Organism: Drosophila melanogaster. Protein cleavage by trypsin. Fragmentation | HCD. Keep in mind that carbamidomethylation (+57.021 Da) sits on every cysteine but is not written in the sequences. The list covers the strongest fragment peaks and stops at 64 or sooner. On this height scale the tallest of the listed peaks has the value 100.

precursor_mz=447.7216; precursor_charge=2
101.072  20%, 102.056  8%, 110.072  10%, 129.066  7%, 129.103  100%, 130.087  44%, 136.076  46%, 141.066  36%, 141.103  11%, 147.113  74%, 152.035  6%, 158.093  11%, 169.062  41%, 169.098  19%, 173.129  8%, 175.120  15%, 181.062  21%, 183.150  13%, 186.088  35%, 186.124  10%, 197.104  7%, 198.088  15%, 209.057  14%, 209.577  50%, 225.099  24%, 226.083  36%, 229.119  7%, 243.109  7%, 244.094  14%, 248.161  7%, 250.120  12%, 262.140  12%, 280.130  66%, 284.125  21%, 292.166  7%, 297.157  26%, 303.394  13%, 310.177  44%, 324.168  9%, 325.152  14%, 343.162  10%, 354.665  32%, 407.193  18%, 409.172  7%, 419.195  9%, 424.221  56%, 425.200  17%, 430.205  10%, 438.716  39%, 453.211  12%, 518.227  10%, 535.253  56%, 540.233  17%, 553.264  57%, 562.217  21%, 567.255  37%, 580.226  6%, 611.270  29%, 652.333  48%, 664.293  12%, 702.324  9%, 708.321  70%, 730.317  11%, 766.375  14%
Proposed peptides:
  QNVENYK - 99%
Modified residues: none | Monoisotopic mass: 893.4243 Da | Mass error: +4.9 ppm | Intensity explained: 53% | Bond coverage: 6 of 6 | Protein: aldehyde dehydrogenase (NAD(+)) (Aldh7A1, Q8SXQ1) | Residues: 375-381 | Neutral mass: 893.429 Da
Assigned peaks:
- 147.113: y1 +K
- 310.177: y2 +Y
- 424.221: y3 +N
- 553.264: y4 +E
- 652.333: y5 +V
- 766.375: y6 +N
- 243.109: b2 +QN
- 129.103: y1-18
- 130.087: y1-17
- 292.166: y2-18
- 407.193: y3-17
- 535.253: y4-18
- 225.099: b2-18
- 226.083: b2-17
- 324.168: b3-18
- 325.152: b3-17
- 453.211: b4-18
- 567.255: b5-18
- 730.317: b6-18
- 101.072: a1
- 438.716: parent-18(2+)
- 229.119: int VE
- 244.094: int EN
- 343.162: int NVE
- 102.056: imm(E)
- 136.076: imm(Y)